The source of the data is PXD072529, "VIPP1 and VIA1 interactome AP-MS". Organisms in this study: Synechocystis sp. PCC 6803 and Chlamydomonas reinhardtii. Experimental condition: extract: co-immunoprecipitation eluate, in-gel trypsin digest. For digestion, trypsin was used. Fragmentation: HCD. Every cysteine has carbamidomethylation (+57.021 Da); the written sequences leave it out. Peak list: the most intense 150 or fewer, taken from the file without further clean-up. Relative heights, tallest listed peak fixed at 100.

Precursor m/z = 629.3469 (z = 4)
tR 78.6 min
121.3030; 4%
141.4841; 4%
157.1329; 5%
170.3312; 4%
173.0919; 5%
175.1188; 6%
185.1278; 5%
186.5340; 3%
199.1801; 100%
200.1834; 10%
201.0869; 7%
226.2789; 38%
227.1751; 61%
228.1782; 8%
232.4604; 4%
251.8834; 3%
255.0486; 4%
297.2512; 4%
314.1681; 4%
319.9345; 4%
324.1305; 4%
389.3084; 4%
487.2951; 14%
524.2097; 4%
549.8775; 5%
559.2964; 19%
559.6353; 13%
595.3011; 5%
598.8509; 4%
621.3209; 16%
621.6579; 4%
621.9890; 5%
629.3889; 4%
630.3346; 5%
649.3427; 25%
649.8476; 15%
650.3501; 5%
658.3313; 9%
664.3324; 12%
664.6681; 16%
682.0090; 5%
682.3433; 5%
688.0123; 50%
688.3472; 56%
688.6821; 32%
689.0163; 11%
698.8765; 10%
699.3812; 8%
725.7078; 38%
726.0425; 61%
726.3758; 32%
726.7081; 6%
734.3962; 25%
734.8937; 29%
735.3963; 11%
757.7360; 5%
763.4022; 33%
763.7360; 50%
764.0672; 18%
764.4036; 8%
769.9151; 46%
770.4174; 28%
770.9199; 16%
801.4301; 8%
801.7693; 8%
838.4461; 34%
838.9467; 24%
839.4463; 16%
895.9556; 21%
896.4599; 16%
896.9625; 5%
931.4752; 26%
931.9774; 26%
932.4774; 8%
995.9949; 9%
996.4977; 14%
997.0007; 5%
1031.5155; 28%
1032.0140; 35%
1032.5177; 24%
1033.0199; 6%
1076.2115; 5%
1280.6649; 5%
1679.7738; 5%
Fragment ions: 175.1188 = y1 +R, 487.2951 = y4 +LQA, 649.3427 = y11^2+, 698.8765 = y12^2+ +V, 734.3962 = y13^2+ +A, 769.9151 = y14^2+ +A, 838.4461 = y15^2+ +H, 559.2964 = y15^3+, 895.9556 = y16^2+ +D, 931.4752 = y17^2+ +A, 621.3209 = y17^3+, 995.9949 = y18^2+ +E, 664.3324 = y18^3+, 1031.5155 = y19^2+ +A, 688.0123 = y19^3+, 725.7078 = y20^3+ +I, 763.4022 = y21^3+ +I, 227.1751 = b2 +LL, 1280.6649 = y11-NH3, 199.1801 = a2, 157.1329 = int(IA-CO), 173.0919 = int(AE-CO), 185.1278 = int(IA), 201.0869 = int(AE), 314.1681 = int(IAE), 324.1305 = int(ADH), 200.1834 = a2 isotope, 228.1782 = b2 isotope, 559.6353 = y15^3+ isotope, 621.6579 = y17^3+ isotope, 621.9890 = y17^3+ 2nd isotope, 649.8476 = y11^2+ isotope, 650.3501 = y11^2+ 2nd isotope, 664.6681 = y18^3+ isotope, 688.3472 = y19^3+ isotope, 688.6821 = y19^3+ 2nd isotope, 689.0163 = y19^3+ 3rd isotope, 699.3812 = y12^2+ isotope, 726.0425 = y20^3+ isotope, 726.3758 = y20^3+ 2nd isotope, 726.7081 = y20^3+ 3rd isotope, 734.8937 = y13^2+ isotope, 735.3963 = y13^2+ 2nd isotope, 763.7360 = y21^3+ isotope, 764.0672 = y21^3+ 2nd isotope, 764.4036 = y21^3+ 3rd isotope, 770.4174 = y14^2+ isotope, 770.9199 = y14^2+ 2nd isotope, 838.9467 = y15^2+ isotope, 839.4463 = y15^2+ 2nd isotope, 896.4599 = y16^2+ isotope, 896.9625 = y16^2+ 2nd isotope, 931.9774 = y17^2+ isotope, 932.4774 = y17^2+ 2nd isotope, 996.4977 = y18^2+ isotope, 997.0007 = y18^2+ 2nd isotope, 1032.0140 = y19^2+ isotope, 1032.5177 = y19^2+ 2nd isotope, 1033.0199 = y19^2+ 3rd isotope
Assignment: LLIIAEADHAAVPLAEREDLQAR
Assignment confidence: 0.99
Molecular formula: C110H184N32O35 | Mass error: -0.7 ppm | Backbone bonds with an ion: 13 of 22 | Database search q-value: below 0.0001 | Protein match: Splicing factor 3B subunit 3 (CHLRE_08g372800v5, A0A2K3DHC5) | Protein positions: 790-812 | Taxon: Chlamydomonas reinhardtii | Precursor neutral mass: 2513.358 Da